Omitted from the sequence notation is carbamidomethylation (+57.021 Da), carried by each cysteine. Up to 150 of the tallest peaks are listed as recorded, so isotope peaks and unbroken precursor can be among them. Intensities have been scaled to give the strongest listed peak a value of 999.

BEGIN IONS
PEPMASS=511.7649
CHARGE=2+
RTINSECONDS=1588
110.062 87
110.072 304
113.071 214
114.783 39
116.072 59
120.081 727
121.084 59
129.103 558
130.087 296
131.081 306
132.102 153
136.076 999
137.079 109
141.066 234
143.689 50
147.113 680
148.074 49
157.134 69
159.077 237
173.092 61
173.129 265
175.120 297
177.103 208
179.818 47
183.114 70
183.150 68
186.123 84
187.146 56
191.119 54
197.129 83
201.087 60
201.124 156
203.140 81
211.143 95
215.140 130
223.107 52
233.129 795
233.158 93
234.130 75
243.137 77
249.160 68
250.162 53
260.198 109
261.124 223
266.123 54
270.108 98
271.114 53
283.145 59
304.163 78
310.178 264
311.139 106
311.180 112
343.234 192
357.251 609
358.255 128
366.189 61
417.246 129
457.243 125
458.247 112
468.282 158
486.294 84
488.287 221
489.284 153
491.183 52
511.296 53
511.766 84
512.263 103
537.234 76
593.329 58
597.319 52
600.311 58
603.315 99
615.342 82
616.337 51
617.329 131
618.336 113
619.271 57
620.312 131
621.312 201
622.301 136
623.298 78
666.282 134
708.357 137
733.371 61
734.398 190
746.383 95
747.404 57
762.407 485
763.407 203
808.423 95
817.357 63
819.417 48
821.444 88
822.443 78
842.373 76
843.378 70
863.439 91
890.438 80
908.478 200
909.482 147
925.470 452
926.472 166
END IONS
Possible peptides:
  PYFEEPLK (99%)
PTMs: none; Calculated monoisotopic mass: 1021.5120 Da; Matched intensity: 48%; Bond coverage: 7 of 7; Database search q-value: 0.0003; Residues the ladder does not order: none
Peak labels: 147.113 y1, 260.198 y2, 357.251 y3, 486.294 y4, 615.342 y5, 762.407 y6, 925.470 y7, 261.124 b2, 537.234 b4, 666.282 b5, 129.103 y1-H2O, 130.087 y1-NH3, 468.282 y4-H2O, 233.129 a2, 511.766 p 2+, 183.150 internal PL-CO, 211.143 internal PL, 283.145 internal YF-CO, 311.139 internal YF, 120.081 F immonium, 136.076 Y immonium, 121.084 F immonium 13C, 137.079 Y immonium 13C, 234.130 a2 13C, 358.255 y3 13C, 512.263 p 2+ 13C, 763.407 y6 13C, 926.472 y7 13C

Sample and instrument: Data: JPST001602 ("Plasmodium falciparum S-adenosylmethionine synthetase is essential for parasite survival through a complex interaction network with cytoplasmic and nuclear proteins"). Biotin labelling (50 µM); streptavidin bead enrichment; SP3 tryptic digestion; nanoLC on HSS-T3 C18 with a 40-min gradient; Orbitrap Exploris 480 positive-mode DDA Top10; label-free quantification in MaxQuant; three technical replicates. Sample conditions: organism: Plasmodium falciparum; strain: NF54; extract: streptavidin pull-down of biotinylated proteins; method: nanoLC-MS/MS Orbitrap Exploris 480 DDA positive mode. Enzyme used for proteolysis: trypsin. The fragments were produced by HCD.